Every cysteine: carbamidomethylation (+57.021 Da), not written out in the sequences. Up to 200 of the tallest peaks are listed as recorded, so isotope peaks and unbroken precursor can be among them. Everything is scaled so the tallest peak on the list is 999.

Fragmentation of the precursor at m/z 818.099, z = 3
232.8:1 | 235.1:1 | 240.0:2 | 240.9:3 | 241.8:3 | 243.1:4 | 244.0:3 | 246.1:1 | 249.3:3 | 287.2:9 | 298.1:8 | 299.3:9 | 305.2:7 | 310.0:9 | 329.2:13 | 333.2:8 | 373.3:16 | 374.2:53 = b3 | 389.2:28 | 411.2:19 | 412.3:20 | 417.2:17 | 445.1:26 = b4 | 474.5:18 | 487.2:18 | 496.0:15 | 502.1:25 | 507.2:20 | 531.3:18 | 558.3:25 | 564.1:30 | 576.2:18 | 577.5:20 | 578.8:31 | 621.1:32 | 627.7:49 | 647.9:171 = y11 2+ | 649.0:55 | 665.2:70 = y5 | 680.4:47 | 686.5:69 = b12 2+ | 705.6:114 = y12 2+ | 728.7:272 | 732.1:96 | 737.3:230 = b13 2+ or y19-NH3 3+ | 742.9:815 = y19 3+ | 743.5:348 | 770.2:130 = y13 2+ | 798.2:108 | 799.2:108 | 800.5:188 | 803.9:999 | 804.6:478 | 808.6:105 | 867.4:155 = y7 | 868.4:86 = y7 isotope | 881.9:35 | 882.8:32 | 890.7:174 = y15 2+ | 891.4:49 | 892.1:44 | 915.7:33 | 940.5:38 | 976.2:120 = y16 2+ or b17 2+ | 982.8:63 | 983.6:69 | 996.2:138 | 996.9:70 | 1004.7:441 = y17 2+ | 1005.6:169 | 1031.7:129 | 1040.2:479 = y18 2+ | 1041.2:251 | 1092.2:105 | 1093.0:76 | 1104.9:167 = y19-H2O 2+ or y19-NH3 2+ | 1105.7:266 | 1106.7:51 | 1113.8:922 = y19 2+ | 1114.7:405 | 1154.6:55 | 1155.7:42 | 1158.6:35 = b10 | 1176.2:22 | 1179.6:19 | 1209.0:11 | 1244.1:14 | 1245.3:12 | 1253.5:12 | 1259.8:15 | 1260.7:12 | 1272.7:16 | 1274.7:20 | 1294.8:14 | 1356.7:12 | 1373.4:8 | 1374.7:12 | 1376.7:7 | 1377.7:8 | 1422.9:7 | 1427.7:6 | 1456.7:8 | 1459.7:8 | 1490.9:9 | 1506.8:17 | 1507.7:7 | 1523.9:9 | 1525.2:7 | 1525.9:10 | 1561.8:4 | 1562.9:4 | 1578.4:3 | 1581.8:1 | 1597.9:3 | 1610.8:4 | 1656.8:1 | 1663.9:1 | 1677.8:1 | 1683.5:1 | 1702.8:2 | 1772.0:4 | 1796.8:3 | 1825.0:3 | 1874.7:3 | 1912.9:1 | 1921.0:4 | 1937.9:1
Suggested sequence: LIFAGK(carb)QLEDGRTLSDYNIQK
ID confidence: very likely, 85%
Monoisotopic mass: 2451.2758 Da | Bond coverage: 10 of 20 | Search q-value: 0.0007 | Measured neutral mass: 2451.275 Da | Residues whose order the peaks leave open: G5-K6, Q7-L8, G11-R12, T13-L14, S15-D16, Y17-K21

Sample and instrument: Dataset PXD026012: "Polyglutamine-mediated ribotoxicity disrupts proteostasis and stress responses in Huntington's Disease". Species in the dataset: Homo sapiens and Mus musculus. Experimental condition: method: CID, ion trap MS/MS peak list (MaxQuant). Proteins were subjected to digestion with trypsin. Fragment tolerance: 0.5 m/z.